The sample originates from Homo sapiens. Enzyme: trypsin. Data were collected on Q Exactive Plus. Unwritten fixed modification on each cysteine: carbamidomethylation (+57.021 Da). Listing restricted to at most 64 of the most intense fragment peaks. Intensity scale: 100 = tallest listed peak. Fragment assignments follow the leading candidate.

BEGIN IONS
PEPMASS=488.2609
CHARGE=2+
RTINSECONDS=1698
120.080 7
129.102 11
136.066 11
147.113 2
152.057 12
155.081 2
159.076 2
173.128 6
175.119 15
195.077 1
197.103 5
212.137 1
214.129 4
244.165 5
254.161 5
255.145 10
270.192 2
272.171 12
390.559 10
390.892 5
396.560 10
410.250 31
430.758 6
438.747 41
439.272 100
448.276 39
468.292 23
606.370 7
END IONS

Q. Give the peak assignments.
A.
175.12  y1
272.17  y2
468.29  y4
214.13  b2
255.15  y2-NH3
197.10  b2-NH3
410.25  b4-H3PO4
254.16  b5-H3PO4^2+
606.37  b6-H3PO4
439.27  p-H3PO4^2+
270.19  internal RI

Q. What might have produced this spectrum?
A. GRIT(ph)PVPR (99%)

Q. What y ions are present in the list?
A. y1, y2 and y4.